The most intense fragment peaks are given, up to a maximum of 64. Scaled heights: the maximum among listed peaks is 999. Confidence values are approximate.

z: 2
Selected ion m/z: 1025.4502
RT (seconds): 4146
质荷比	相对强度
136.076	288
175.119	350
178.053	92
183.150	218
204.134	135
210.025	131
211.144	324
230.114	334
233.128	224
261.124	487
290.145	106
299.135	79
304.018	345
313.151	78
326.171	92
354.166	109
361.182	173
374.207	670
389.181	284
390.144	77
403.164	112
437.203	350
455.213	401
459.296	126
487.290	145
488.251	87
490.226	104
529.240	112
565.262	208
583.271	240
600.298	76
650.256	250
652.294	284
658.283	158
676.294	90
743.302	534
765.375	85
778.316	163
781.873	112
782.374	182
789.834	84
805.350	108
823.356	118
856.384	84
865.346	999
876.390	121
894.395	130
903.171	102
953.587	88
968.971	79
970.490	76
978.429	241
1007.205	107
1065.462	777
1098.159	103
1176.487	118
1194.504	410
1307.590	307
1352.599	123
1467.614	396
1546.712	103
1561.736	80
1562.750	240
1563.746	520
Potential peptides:
1) (-17.03)-QEITQC(+57.02)LESLSQC(+57.02)EADR (99%)
Molecular formula: C81H132N24O34S2 | Monoisotopic mass: 2048.8779 Da | Precursor error: +3.9 ppm | Share of listed intensity explained: 50% | Source protein: NACHT, LRR and PYD domains-containing protein 9 (NLRP9, Q7RTR0) | Location: 521-537 | Species: Homo sapiens
What each peak is: 175.119 (y1); 230.114 (internal TQ); 290.145 (y2); 326.171 (a3); 354.166 (b3); 361.182 (y3); 390.144 (internal TQC(+57.02)); 403.164 (internal C(+57.02)LE); 437.203 (b4-18); 455.213 (b4); 490.226 (y4); 565.262 (b5-18); 583.271 (b5); 650.256 (y5); 743.302 (b6); 778.316 (y6); 789.834 (y13-17^2+); 856.384 (b7); 865.346 (y7); 978.429 (y8); 1065.462 (y9); 1176.487 (y10-18); 1194.504 (y10); 1307.590 (y11); 1467.614 (y12)

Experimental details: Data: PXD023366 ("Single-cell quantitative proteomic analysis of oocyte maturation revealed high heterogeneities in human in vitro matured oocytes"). This sample is of Homo sapiens origin. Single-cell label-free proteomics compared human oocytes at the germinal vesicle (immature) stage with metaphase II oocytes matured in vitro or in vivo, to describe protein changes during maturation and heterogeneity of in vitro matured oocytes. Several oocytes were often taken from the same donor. Sample conditions: material: oocyte (single cell); time: metaphase II; treatment: in vitro maturation. The protease here was trypsin. The mass spectrometer used was Q Exactive HF, with HCD as the fragmentation method.